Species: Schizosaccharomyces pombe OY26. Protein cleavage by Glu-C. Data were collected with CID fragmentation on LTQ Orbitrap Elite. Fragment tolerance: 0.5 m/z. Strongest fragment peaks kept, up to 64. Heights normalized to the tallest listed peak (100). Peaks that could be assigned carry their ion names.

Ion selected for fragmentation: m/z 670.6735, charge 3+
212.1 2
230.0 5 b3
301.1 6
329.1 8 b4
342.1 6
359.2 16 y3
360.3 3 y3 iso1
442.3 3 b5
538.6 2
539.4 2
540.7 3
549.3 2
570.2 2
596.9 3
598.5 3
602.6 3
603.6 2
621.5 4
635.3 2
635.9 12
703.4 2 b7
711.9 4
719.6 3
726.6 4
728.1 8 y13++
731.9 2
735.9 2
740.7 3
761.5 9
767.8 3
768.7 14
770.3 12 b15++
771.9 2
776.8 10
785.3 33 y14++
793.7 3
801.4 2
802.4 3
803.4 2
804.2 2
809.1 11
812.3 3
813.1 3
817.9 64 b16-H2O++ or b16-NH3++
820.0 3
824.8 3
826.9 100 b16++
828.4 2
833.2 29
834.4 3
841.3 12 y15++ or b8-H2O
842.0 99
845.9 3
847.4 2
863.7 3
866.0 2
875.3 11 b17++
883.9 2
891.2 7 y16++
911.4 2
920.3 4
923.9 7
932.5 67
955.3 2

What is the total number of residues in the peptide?
It has 19 residues.

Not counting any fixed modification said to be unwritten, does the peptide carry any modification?
None to report.

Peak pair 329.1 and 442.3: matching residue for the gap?
Observed difference: 113.2. Matching residue: leucine or isoleucine (L/I). Residue mass: 113.1.

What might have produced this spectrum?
{"DGGVINFRAPTVHSSLPNE": 0.99}

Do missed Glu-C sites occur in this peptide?
The peptide contains none.

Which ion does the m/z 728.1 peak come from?
Identity of m/z 728.1: y13++ - the last 13 residues (FRAPTVHSSLPNE), charge 2+.

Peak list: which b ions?
b3, b4, b5, b7, b15, b16 and b17.

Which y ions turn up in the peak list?
y3, y13, y14 and y16.